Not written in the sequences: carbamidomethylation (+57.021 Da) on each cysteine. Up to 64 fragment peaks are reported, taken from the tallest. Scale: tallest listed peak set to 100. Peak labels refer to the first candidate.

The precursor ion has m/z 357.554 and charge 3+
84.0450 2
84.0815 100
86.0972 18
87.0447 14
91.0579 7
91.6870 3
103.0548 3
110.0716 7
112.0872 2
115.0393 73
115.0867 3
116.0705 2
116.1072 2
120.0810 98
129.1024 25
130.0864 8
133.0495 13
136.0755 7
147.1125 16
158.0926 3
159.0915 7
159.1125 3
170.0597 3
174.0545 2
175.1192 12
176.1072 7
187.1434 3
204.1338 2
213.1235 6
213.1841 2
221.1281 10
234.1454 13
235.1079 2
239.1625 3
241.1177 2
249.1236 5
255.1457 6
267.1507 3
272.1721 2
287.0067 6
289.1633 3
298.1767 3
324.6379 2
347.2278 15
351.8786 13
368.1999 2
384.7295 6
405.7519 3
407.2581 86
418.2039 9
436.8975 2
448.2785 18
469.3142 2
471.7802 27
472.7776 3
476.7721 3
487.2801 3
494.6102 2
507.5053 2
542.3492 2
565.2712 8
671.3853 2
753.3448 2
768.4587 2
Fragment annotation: 147.1125 y1 +K | 407.2581 y3 +FL | 204.1338 y3(2+) | 234.1454 y5(3+) +RH | 471.7802 y7(2+) +EL | 129.1024 y1-H2O | 130.0864 y1-NH3 | 241.1177 b2-NH3 | 351.8786 prec-NH3(3+) | 84.0450 Imm-E-H2O | 84.0815 Imm-K-NH3 | 86.0972 Imm-L/I | 110.0716 Imm-H | 112.0872 Imm-R-NH3 | 120.0810 Imm-F
First choice: KELRHFLK
Match confidence: 50%
Also possible: nothing close

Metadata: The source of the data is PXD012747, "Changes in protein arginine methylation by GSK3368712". Organism of origin: Homo sapiens. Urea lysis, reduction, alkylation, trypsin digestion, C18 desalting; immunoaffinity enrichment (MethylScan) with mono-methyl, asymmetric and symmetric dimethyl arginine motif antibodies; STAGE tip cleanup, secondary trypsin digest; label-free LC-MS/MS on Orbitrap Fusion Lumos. The proteins underwent trypsin digestion. Fragmented using HCD.